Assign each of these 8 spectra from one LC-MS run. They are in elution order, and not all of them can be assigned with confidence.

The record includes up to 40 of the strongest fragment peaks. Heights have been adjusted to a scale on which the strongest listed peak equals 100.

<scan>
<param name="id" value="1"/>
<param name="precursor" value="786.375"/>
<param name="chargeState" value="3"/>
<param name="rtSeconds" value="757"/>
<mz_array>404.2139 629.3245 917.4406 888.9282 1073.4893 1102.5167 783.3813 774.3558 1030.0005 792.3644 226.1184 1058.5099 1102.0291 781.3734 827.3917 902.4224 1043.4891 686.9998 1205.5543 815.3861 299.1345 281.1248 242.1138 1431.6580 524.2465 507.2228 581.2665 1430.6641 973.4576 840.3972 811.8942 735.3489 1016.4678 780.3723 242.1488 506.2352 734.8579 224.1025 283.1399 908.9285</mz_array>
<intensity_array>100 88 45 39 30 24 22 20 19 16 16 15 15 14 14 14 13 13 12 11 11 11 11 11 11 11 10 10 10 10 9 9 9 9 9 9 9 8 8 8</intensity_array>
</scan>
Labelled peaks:
y4: 404.2139
y7 +PGA: 629.3245
y9 +GE: 815.3861
y10 +S: 902.4224
y11 +N: 1016.4678
y12 +G: 1073.4893
y16++: 734.8579
y17++ +P: 783.3813
y18++ +G: 811.8942
y19++ +G: 840.3972
y20++ +P: 888.9282
y21++ +G: 917.4406
y23++ +PQ: 1030.0005
y24++ +G: 1058.5099
y25++ +S: 1102.0291
b3 +GPS: 242.1138
b4 +G: 299.1345
b6 +PQ: 524.2465
b7 +G: 581.2665
b9 +PG: 735.3489
b10 +G: 792.3644
y21-NH3++: 908.9285
b3-H2O: 224.1025
b4-H2O: 281.1248
b6-H2O: 506.2352
b6-NH3: 507.2228
b10-H2O: 774.3558
parent-H2O+++: 780.3723
int. PQ: 226.1184
int. GPQ: 283.1399
Rank 1: GPSGPQGPGGPP(+15.99)GPKGNSGEPGAP(+15.99)GSK
Estimated probability: 0.65
Runners-up: GPSGPQGPGGPPGP(+15.99)KGNSGEPGAP(+15.99)GSK (0.10)
Same sequence; the site is what is uncertain.

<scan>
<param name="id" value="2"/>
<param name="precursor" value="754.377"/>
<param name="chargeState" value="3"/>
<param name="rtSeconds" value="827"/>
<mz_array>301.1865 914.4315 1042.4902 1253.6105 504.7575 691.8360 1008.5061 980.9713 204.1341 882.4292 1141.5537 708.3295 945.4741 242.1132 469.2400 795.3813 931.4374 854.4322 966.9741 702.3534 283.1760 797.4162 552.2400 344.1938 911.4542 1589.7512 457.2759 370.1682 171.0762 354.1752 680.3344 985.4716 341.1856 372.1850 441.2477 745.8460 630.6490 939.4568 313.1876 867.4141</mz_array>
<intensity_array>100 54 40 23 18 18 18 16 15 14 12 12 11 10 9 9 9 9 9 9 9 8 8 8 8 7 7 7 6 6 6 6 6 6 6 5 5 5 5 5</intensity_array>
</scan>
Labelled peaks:
y2 +GK: 204.1341
y3 +P: 301.1865
y5 +GV: 457.2759
y9: 797.4162
y10 +G: 854.4322
y11 +G: 911.4542
y12 +P: 1008.5061
y12++: 504.7575
y21++: 945.4741
b5: 372.1850
b11: 939.4568
b14 +KGE: 1253.6105
b22++: 931.4374
b23++ +V: 980.9713
y3-H2O: 283.1760
b5-H2O: 354.1752
a5: 344.1938
int. P(+15.99)G: 171.0762
Rank 1: GGLGSP(+15.99)GPKGDKGEPGGPGADGVPGK
Estimated probability: 0.35
Runners-up: GGLGSPGP(+15.99)KGDKGEPGGPGADGVPGK (0.05)
Same sequence; the site is what is uncertain.

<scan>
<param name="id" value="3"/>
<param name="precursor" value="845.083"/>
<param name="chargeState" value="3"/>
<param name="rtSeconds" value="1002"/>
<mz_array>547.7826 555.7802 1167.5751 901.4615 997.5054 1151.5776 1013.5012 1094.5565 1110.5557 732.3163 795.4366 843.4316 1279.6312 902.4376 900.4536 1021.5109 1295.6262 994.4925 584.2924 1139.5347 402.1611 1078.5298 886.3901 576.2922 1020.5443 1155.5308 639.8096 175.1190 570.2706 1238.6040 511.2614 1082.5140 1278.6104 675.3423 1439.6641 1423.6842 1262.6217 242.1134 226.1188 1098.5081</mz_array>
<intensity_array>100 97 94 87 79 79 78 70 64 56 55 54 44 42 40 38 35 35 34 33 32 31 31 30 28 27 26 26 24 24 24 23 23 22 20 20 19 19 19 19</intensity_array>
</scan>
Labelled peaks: no ion series assigned
Rank 1: no reliable match

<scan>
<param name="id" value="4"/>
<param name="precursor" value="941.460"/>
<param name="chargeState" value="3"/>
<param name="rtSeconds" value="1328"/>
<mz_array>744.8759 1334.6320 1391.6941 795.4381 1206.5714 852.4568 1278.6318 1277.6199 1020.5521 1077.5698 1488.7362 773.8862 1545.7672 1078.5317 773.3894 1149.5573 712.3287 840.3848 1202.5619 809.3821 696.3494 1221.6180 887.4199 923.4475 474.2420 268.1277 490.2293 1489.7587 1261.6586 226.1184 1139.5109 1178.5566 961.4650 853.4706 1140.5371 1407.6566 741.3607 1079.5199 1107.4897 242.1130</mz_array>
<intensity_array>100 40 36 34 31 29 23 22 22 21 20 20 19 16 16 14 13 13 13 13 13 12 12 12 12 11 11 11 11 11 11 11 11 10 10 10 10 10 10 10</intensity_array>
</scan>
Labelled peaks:
y8: 795.4381
y9 +G: 852.4568
y11 +PA: 1020.5521
y12 +G: 1077.5698
y14 +GS: 1221.6180
y15 +G: 1278.6318
y16 +P(+15.99): 1391.6941
y16++: 696.3494
y17 +P: 1488.7362
y17++: 744.8759
y18 +G: 1545.7672
y18++: 773.3894
b3 +GAP: 226.1184
b10: 840.3848
b14: 1206.5714
b15 +A: 1277.6199
b16 +G: 1334.6320
b28-NH3++: 1139.5109
int. SGP: 242.1130
int. GPP(+15.99): 268.1277
y18++ 13C: 773.8862
Rank 1: GAPGEKGEGGPP(+15.99)GVAGPP(+15.99)GGSGPAGPP(+15.99)GPQGVK
Estimated probability: 0.30

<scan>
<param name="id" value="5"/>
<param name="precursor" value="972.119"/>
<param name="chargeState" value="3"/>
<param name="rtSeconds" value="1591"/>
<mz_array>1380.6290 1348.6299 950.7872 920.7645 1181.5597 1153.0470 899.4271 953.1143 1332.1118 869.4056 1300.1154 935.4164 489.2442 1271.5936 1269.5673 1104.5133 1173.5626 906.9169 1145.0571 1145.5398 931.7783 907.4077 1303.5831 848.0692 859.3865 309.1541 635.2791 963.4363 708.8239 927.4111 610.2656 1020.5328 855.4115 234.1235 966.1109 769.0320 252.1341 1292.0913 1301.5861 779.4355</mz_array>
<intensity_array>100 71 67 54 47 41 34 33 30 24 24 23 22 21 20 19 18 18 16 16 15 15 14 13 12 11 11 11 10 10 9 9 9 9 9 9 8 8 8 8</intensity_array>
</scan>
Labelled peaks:
y5: 489.2442
y9: 859.3865
y15++: 708.8239
y19++: 906.9169
y20++ +G: 935.4164
y24++: 1104.5133
y25++ +P: 1153.0470
y26++ +G: 1181.5597
y28++ +P(+15.99)M: 1303.5831
y29++ +G: 1332.1118
y30++ +P: 1380.6290
y31+++ +P: 953.1143
b3 +GPP: 252.1341
b4 +G: 309.1541
b7 +P(+15.99)MG: 610.2656
b3-H2O: 234.1235
parent-H2O+++: 966.1109
Rank 1: GPPGP(+15.99)MGPPGLAGPP(+15.99)GESGREGAP(+15.99)GAEGSP(+15.99)GR
Estimated probability: 0.25
Runners-up: GPPGPM(+15.99)GPPGLAGPP(+15.99)GESGREGAP(+15.99)GAEGSP(+15.99)GR (0.10)
Same sequence; the site is what is uncertain.

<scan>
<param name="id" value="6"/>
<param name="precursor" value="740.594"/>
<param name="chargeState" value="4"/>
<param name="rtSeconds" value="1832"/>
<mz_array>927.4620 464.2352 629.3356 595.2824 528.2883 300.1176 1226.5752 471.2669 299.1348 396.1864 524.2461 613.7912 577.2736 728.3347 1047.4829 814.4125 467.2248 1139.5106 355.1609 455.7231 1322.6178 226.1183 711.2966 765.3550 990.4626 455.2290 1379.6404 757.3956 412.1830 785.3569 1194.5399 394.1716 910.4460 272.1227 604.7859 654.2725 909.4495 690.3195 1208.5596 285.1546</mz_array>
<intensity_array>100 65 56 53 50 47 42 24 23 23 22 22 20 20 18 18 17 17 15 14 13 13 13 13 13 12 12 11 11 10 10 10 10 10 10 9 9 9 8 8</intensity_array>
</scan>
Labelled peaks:
y5: 471.2669
y6 +G: 528.2883
y7 +T: 629.3356
y8 +Q: 757.3956
y9 +G: 814.4125
y10 +P(+15.99): 927.4620
y10++: 464.2352
y13 +P(+15.99)GE: 1226.5752
y13++: 613.7912
b5: 396.1864
b6 +A: 467.2248
b7 +G: 524.2461
b8 +A: 595.2824
b10 +P(+15.99)G: 765.3550
b12 +PQ: 990.4626
b13 +G: 1047.4829
b15 +FQ: 1322.6178
b16 +G: 1379.6404
y10-H2O: 909.4495
y10-H2O++: 455.2290
y10-NH3++: 455.7231
y13-H2O: 1208.5596
y13-H2O++: 604.7859
b8-H2O: 577.2736
b9-H2O: 690.3195
int. PQ: 226.1183
int. P(+15.99)GQ: 299.1348
int. GEP(+15.99): 300.1176
int. PAGE: 355.1609
y10-H2O 13C: 910.4460
Rank 1: GPP(+15.99)GAAGAP(+15.99)GPQGFQGPAGEP(+15.99)GEP(+15.99)GQTGPAGAR
Estimated probability: 0.70

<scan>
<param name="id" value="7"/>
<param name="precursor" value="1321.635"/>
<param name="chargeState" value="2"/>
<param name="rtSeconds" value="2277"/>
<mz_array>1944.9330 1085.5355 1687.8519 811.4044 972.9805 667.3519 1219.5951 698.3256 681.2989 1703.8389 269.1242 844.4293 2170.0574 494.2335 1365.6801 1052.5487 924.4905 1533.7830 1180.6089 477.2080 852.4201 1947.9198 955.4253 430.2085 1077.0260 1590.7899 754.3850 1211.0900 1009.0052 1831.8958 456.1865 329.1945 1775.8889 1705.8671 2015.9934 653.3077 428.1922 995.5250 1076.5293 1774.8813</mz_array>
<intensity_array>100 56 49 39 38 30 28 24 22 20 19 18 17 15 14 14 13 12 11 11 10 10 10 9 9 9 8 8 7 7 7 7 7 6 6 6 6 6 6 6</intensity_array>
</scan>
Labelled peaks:
y3 +GPR: 329.1945
y7: 667.3519
y8 +S: 754.3850
y9 +G: 811.4044
y10 +I: 924.4905
y11 +A: 995.5250
y12 +G: 1052.5487
y13 +Q: 1180.6089
y15 +GQ: 1365.6801
y17 +PA: 1533.7830
y18 +G: 1590.7899
y19 +P: 1687.8519
y19++: 844.4293
y20 +S: 1774.8813
y22++ +P(+15.99)G: 972.9805
y23 +A: 2015.9934
y25 +PG: 2170.0574
y25++: 1085.5355
y28++ +PGN: 1219.5951
b8: 698.3256
b11 +P(+15.99)GS: 955.4253
y25-H2O++: 1076.5293
y25-NH3++: 1077.0260
y28-NH3++: 1211.0900
b5-NH3: 456.1865
b8-NH3: 681.2989
int. PGN: 269.1242
int. PGNPGA: 494.2335
y20 13C: 1775.8889
Rank 1: GFPGNPGAP(+15.99)GSPGPAGQQGAIGSP(+15.99)GPAGPR
Estimated probability: 0.70

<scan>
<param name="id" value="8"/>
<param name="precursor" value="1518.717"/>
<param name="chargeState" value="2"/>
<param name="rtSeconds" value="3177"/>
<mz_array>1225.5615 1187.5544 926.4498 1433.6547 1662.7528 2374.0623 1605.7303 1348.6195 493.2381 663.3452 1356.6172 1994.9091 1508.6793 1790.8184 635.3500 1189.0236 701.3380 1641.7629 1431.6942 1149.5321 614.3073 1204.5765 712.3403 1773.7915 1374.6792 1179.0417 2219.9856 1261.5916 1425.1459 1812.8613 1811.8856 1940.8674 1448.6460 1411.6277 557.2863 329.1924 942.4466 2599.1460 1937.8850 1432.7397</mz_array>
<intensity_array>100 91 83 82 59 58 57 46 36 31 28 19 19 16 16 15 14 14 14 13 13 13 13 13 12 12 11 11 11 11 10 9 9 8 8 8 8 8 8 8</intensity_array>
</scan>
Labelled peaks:
y3 +GPR: 329.1924
y5 +PM: 557.2863
y6 +G: 614.3073
y7 +S: 701.3380
y10 +PGA: 926.4498
y13 +P(+15.99)GE: 1225.5615
y15 +GE: 1411.6277
y16 +P: 1508.6793
y17 +P: 1605.7303
y18 +G: 1662.7528
y19 +Q: 1790.8184
y20 +F: 1937.8850
y21 +G: 1994.9091
y25: 2374.0623
y25++: 1187.5544
y29++: 1356.6172
y31++ +PG: 1433.6547
b8: 663.3452
b15: 1374.6792
b16 +G: 1431.6942
b20: 1811.8856
y19-NH3: 1773.7915
y25-NH3++: 1179.0417
y31-NH3++: 1425.1459
a8: 635.3500
int. PGPP(+15.99)GA: 493.2381
Rank 1: GLPGPP(+15.99)GAPGPQGFQGPPGEP(+15.99)GEPGASGPMGPR
Estimated probability: 0.35
Runners-up: GLP(+15.99)GPPGAPGPQGFQGPPGEP(+15.99)GEPGASGPMGPR (0.35)
Same sequence; the site is what is uncertain.

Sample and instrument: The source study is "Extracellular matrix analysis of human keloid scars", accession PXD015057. The sample was sourced from Homo sapiens. Sample conditions: material: dermis (de-epithelialized skin); extract: 4 M guanidine hydrochloride (integral ECM fraction). Proteins were proteolysed with trypsin. Instrument of acquisition: Q Exactive.